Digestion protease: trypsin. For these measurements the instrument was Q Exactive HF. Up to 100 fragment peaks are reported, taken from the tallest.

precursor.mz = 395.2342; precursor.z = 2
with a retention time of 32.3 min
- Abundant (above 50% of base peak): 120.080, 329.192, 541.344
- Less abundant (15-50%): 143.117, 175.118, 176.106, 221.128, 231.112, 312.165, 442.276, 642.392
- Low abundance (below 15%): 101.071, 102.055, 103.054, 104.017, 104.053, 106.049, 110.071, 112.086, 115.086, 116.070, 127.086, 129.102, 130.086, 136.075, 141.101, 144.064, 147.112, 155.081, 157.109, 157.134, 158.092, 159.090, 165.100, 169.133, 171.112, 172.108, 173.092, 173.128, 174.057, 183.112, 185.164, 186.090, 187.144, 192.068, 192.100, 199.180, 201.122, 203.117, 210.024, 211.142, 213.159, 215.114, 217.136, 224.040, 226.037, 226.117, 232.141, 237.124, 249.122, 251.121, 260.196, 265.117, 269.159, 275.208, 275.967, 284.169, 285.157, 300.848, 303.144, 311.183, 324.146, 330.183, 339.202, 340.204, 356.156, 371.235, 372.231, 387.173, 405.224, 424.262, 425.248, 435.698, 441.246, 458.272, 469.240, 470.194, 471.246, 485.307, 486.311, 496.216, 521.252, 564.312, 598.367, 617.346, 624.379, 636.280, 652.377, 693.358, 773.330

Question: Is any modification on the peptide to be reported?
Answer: No, none.

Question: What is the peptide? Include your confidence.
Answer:
1. FTVIPGR 99%

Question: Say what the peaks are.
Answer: 175.12 is y1, 232.14 is y2, 329.19 is y3, 442.28 is y4, 541.34 is y5, 642.39 is y6, 249.12 is b2, 157.11 is y1-H2O, 158.09 is y1-NH3, 215.11 is y2-NH3, 311.18 is y3-H2O, 312.17 is y3-NH3, 424.26 is y4-H2O, 425.25 is y4-NH3, 624.38 is y6-H2O, 231.11 is b2-H2O, 330.18 is b3-H2O, 221.13 is a2, 127.09 is PG-CO internal, 155.08 is PG internal, 173.13 is TV-CO internal, 183.11 is TV-H2O internal, 185.16 is VI-CO internal, 201.12 is TV internal, 211.14 is IP internal, 213.16 is VI internal, 112.09 is Imm-R-NH3, 120.08 is Imm-F

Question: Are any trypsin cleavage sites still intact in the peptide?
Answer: It has none.

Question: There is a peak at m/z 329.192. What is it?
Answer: Assignment for m/z 329.192: y3, i.e. the last 3 residues (PGR), charge 1+.

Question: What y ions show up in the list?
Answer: y1, y2, y3, y4, y5 and y6.

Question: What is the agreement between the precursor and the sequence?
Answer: Error in ppm: -0.8 (calculated m/z 395.2345).